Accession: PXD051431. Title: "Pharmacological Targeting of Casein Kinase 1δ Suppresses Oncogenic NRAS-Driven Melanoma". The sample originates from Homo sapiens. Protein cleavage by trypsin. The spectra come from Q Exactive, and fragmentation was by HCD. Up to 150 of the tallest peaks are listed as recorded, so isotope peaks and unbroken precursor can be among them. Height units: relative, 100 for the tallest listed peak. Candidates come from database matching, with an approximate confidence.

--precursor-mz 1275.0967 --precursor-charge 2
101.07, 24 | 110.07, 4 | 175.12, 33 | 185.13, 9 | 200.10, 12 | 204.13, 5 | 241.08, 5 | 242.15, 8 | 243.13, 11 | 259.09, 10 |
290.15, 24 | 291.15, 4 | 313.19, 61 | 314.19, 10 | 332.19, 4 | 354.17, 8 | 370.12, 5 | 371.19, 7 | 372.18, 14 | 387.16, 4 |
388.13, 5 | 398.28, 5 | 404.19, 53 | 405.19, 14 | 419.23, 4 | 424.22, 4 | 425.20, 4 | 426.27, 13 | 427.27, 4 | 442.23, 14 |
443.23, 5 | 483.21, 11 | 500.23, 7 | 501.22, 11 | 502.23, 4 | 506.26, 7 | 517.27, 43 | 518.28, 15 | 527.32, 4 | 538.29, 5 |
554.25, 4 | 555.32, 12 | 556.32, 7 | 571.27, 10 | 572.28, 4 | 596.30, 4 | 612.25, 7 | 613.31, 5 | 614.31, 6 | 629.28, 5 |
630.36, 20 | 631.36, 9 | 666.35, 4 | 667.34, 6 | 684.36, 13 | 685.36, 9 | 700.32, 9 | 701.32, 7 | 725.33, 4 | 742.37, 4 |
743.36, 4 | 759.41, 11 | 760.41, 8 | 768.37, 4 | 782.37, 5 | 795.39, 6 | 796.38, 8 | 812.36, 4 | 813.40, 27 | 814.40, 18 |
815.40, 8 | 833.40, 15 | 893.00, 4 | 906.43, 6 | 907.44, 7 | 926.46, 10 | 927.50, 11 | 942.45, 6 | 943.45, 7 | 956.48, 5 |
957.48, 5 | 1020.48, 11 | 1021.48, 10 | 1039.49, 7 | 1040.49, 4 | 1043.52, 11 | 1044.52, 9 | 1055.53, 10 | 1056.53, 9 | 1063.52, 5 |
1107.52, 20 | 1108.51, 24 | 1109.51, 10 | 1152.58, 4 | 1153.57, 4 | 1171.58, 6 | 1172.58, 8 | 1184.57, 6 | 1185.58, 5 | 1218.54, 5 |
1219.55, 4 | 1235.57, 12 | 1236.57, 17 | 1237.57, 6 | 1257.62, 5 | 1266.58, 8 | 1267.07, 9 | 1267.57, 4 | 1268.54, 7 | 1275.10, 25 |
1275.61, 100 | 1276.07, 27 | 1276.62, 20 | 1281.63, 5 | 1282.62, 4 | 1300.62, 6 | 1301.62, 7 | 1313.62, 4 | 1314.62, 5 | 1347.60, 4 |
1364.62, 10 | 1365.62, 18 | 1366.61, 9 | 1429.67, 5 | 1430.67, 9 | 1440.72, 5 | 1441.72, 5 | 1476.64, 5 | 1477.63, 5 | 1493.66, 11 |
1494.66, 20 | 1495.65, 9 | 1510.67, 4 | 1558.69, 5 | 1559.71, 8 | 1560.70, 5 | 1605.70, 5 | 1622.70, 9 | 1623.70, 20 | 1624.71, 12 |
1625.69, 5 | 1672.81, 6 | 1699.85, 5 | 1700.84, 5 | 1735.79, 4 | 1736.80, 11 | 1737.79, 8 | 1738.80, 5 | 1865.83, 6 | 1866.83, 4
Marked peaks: y1 +R (175.12), y2 +D (290.15), y3 +N (404.19), y4 +L (517.27), y5 +L (630.36), y6 +E (759.41), y7 +M[Oxidation] (906.43), y8 +N (1020.48), y9 +S (1107.52), y10 +Q (1235.57), y11 +E (1364.62), y12 +E (1493.66), y13 +E (1622.70), y14 +L (1735.79), b2 +IA (185.13), b3 +Q (313.19), b4 +L (426.27), b5 +E (555.32), b6 +E (684.36), b7 +E (813.40), b9 +LE (1055.53), b10 +E (1184.57), b11 +E (1313.62), y3-NH3 (387.16), y6-NH3 (742.37), y8-CH4SO (956.48), y9-CH4SO (1043.52), y10-NH3 (1218.54), y11-CH4SO (1300.62), y12-NH3 (1476.64), y13-CH4SO (1558.69), b5-NH3 (538.29), b6-H2O (666.35), b7-H2O (795.39), b7-NH3 (796.38), a4 (398.28), a5 (527.32), int. AQ (200.10), int. EE-H2O (241.08), int. QL (242.15), int. LE (243.13), int. EE (259.09), int. LEE-H2O (354.17), int. QLE (371.19), int. LEE (372.18), int. AQLE (442.23), int. LEEE (501.22), immonium Q (101.07), y2 iso1 (291.15), b3 iso1 (314.19), y3 iso1 (405.19), int. LEEE iso1 (502.23), y4 iso1 (518.28), b5 iso1 (556.32), y5 iso1 (631.36), b6 iso1 (685.36), y6 iso1 (760.41), b7 iso1 (814.40), y7 iso1 (907.44), y8-CH4SO iso1 (957.48), y8 iso1 (1021.48), y9-CH4SO iso1 (1044.52), b9 iso1 (1056.53), y9 iso1 (1108.51), y9 iso2 (1109.51), b10 iso1 (1185.58), y10-NH3 iso1 (1219.55), y10 iso1 (1236.57), y10 iso2 (1237.57), y11-CH4SO iso1 (1301.62), b11 iso1 (1314.62), y11 iso1 (1365.62), y12-NH3 iso1 (1477.63), y12 iso1 (1494.66), y12 iso2 (1495.65), y13-CH4SO iso1 (1559.71), y13 iso1 (1623.70), y13 iso2 (1624.71), y14 iso1 (1736.80), y14 iso2 (1737.79), y14 iso3 (1738.80)
Peptide call: IAQLEEELEEEQSNM[Oxidation]ELLNDR selected as M+1, fairly high
Modified residues: oxidation on M15
Theoretical neutral mass: 2547.1646 Da
Intensity explained: 63%
Source protein: Myosin-10 (MYH10, P35580)
Position in protein: 1738-1758
Species: Homo sapiens
Precursor neutral mass: 2548.179 Da (M+1 peak)
Order not fixed by the main ion series: I1-A2